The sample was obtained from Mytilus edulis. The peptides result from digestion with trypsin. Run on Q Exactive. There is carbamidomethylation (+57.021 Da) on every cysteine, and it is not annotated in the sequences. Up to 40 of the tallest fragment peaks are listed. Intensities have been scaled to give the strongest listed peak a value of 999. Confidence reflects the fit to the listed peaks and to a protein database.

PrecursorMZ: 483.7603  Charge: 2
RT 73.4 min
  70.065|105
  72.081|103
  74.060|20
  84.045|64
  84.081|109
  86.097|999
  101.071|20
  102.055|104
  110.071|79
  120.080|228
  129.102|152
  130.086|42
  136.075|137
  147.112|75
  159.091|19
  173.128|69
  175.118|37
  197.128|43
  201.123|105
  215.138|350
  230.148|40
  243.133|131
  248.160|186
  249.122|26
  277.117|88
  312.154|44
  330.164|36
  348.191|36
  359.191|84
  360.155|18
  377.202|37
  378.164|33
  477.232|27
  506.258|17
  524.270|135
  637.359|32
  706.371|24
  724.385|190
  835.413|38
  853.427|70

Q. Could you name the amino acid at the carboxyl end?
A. K (lysine).

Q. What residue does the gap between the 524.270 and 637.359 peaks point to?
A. With a residue mass of 113.084, leucine or isoleucine (L/I) matches the gap of 113.089.

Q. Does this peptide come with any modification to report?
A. No, none.

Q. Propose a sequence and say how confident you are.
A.
1. LESIFETK	near certain

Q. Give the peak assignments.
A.
86.097 → imm(L/I)
215.138 → a2
120.080 → imm(F)
724.385 → y6
248.160 → y2
129.102 → y1-H2O
524.270 → y4
243.133 → b2
84.081 → imm(K-NH3)
201.123 → internal SI
102.055 → imm(E)
277.117 → internal FE
359.191 → y3-H2O
147.112 → y1
853.427 → y7
173.128 → internal SI-CO
84.045 → imm(E-H2O)
312.154 → b3-H2O
130.086 → y1-NH3
230.148 → y2-H2O
835.413 → y7-H2O
377.202 → y3
330.164 → b3
348.191 → internal SIF
378.164 → internal FET
637.359 → y5
477.232 → internal ESIF
249.122 → internal FE-CO
706.371 → y6-H2O
74.060 → imm(T)
360.155 → internal FET-H2O
506.258 → y4-H2O

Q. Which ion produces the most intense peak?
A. m/z 86.097 corresponds to imm(L/I), i.e. the immonium ion of leucine or isoleucine.